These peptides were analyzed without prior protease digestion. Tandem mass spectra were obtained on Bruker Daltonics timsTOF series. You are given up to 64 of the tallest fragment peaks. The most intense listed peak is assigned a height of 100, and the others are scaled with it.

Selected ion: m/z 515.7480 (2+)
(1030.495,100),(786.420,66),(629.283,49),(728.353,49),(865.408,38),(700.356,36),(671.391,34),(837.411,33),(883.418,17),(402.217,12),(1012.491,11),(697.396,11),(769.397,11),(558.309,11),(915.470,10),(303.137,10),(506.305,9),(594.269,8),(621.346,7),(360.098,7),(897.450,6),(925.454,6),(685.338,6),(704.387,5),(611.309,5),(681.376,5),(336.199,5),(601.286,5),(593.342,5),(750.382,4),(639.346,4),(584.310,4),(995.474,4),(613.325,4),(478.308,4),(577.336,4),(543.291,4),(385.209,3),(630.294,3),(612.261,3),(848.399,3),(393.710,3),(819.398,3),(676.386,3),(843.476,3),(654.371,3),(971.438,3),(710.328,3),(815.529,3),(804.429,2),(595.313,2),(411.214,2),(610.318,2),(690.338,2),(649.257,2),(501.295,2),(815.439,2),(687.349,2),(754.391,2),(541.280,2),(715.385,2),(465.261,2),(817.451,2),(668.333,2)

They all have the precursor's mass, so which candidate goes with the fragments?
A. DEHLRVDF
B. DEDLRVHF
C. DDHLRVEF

Choice B, DEDLRVHF. Matching b and y ions: 5 for A, 12 for B and 2 for C.

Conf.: 99%
Peak annotations: y2 at 303.137; y5^2+ at 336.199; b3 at 360.098; internal DLR at 385.209; y6^2+ at 393.710; y3 at 402.217; y4-NH3 at 541.280; y4 at 558.309; a5 at 601.286; b5-NH3 at 612.261; b5 at 629.283; b5 13C at 630.294; y5-NH3 at 654.371; y5 at 671.391; a6 at 700.356; b6-H2O at 710.328; b6 at 728.353; y6-NH3 at 769.397; y6 at 786.420; a7 at 837.411; b7-NH3 at 848.399; b7 at 865.408; y7-H2O at 897.450; y7 at 915.470; precursor at 1030.495